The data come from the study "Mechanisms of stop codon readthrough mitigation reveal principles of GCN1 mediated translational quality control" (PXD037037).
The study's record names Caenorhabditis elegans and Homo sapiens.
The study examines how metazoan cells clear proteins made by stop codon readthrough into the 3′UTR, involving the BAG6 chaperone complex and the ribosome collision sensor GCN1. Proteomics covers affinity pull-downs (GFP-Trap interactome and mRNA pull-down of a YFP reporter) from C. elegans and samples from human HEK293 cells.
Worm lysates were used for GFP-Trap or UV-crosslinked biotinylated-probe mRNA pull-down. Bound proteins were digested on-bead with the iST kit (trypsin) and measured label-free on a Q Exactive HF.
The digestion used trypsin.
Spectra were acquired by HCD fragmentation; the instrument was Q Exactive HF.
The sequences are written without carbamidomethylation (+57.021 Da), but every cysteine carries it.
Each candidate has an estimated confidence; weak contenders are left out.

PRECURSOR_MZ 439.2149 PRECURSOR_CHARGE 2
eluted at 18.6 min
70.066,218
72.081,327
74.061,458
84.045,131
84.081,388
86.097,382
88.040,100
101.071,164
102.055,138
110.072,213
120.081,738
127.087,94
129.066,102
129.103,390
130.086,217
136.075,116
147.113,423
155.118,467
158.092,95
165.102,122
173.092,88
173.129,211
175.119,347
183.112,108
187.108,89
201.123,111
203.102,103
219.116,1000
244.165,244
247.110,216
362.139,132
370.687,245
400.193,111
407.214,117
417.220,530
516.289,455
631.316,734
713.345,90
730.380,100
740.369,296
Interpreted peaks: 175.119 y1; 417.220 y4; 516.289 y5; 631.316 y6; 730.380 y7; 247.110 b2; 362.139 b3; 158.092 y1-NH3; 400.193 y4-NH3; 183.112 b2-CH4SO; 219.116 a2; 407.214 precursor-CH4SO^2+; 72.081 imm V; 84.045 imm Q-NH3; 88.040 imm D; 101.071 imm Q
Putative IDs: {"M(ox)VDVGGQR": "99%"}
Modified residues: oxidation on M1 | Chemical formula: C34H60N12O13S | Calculated mass: 876.4124 Da | Cleavages seen: 5 of 7 | Neutral mass: 876.415 Da